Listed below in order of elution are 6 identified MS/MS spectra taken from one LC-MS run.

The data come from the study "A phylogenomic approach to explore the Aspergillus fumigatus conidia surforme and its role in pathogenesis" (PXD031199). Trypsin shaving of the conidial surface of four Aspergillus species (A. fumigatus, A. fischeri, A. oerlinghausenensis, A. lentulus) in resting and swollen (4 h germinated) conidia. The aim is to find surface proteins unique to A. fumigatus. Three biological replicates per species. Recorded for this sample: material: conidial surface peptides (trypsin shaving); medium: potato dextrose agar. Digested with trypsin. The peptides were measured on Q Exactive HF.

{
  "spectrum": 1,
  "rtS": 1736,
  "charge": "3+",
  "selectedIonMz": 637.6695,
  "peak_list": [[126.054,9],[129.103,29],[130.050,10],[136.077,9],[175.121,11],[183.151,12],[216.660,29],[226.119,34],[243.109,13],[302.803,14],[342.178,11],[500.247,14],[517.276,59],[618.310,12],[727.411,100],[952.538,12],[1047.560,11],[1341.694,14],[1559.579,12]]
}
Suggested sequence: GANVKEGTTTPQPIPSGTR (0.90)
Matched peaks: 175.12 is y1+, 226.12 is int. PQ, 243.11 is b3+, 342.18 is b4+, 500.25 is y5-NH3+, 517.28 is y5+, 727.41 is y7+, 952.54 is y9+

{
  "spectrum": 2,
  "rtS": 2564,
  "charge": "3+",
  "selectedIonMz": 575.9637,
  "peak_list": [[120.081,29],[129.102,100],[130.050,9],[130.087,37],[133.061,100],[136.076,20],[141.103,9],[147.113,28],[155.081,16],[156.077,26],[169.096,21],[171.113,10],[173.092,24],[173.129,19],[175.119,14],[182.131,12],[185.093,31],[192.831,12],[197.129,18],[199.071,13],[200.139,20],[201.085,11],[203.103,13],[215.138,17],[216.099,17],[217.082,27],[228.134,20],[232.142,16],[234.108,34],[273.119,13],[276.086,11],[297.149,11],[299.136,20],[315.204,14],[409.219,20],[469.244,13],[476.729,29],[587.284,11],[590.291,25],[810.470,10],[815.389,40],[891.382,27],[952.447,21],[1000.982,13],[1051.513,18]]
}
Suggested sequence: KGDATNLDHVQVLTTN (0.90)
Matched peaks: 133.06 is y1+, 169.10 is b2-NH3+, 216.10 is y2-H2O+, 217.08 is y2-NH3+, 234.11 is y2+, 476.73 is b9++, 587.28 is b6+, 590.29 is b11++, 815.39 is b8+, 952.45 is b9+, 1051.51 is b10+

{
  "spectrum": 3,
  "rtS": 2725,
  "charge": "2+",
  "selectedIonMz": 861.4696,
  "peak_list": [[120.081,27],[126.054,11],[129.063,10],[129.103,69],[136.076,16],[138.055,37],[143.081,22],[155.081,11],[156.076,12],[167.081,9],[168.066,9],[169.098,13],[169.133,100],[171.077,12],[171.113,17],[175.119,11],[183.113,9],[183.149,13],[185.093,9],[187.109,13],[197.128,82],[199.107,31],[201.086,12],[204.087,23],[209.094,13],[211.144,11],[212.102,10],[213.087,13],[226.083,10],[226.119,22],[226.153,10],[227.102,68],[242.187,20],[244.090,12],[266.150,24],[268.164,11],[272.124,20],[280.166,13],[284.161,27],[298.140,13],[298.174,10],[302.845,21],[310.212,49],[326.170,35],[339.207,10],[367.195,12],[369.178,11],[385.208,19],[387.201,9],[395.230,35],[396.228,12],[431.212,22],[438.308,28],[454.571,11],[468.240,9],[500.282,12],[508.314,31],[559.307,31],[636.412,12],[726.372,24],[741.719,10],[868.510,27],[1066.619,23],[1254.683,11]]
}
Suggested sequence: AAEPVSTPTPVIKPEVS (0.90)
Matched peaks: 143.08 is b2+, 187.11 is y2-H2O+, 272.12 is b3+, 369.18 is b4+, 431.21 is y4+, 468.24 is b5+, 559.31 is y5+, 868.51 is y8+, 1066.62 is y10+, 1254.68 is y12+

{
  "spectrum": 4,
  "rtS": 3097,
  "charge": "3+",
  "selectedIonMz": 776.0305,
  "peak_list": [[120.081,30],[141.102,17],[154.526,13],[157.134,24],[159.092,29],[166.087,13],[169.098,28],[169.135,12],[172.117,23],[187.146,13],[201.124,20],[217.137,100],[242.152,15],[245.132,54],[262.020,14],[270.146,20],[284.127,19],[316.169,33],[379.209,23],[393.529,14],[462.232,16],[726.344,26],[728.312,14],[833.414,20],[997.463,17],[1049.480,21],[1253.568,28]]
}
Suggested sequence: MIAIGGWGDTAGFSEGAKDEASR (0.90)
Matched peaks: 120.08 is imm F, 159.09 is imm W, 217.14 is a2+, 242.15 is int. AIG, 245.13 is b2+, 316.17 is b3+, 462.23 is y4+, 833.41 is y8+, 997.46 is b20++, 1049.48 is y10+, 1253.57 is y12+

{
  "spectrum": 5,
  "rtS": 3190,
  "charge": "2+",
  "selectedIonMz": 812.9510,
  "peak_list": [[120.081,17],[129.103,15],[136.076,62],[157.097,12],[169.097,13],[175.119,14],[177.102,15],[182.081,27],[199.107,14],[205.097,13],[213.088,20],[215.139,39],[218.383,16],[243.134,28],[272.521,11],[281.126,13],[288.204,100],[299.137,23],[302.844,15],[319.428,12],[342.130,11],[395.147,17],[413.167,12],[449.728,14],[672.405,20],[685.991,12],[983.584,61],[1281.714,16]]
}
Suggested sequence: IETPSNPTLGLVDIR (0.90)
Matched peaks: 175.12 is y1+, 199.11 is int. TP, 215.14 is a2+, 243.13 is b2+, 281.13 is int. PSN-H2O, 288.20 is y2+, 299.14 is int. PSN, 672.41 is y6+, 983.58 is y9+, 1281.71 is y12+

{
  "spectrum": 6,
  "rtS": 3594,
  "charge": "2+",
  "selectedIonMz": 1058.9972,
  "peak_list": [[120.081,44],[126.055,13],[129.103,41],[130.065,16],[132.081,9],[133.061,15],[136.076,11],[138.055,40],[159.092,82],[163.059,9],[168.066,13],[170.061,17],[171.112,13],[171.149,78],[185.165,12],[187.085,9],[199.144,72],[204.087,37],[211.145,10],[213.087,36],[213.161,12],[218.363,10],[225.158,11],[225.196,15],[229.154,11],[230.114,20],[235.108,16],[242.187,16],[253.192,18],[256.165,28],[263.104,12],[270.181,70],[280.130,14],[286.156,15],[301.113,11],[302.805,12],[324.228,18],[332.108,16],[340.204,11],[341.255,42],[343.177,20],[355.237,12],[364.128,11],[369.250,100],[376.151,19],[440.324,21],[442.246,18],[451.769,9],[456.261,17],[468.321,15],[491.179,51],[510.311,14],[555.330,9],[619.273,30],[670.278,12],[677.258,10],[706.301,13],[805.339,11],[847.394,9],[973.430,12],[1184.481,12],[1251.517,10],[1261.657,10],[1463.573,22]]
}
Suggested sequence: VVLGVWPDYDKSFTDDFN (0.90)
Matched peaks: 120.08 is imm F, 133.06 is y1+, 136.08 is imm Y, 159.09 is imm W, 171.15 is a2+, 199.14 is b2+, 263.10 is y2-NH3+, 270.18 is int. VLG, 280.13 is y2+, 332.11 is int. TDD, 341.26 is a4+, 343.18 is int. GVW, 369.25 is b4+, 376.15 is int. PDY, 440.32 is a5+, 456.26 is int. LGVW, 468.32 is b5+, 491.18 is int. PDYD, 619.27 is int. PDYDK, 706.30 is int. PDYDKS, 973.43 is y8+, 1251.52 is y10+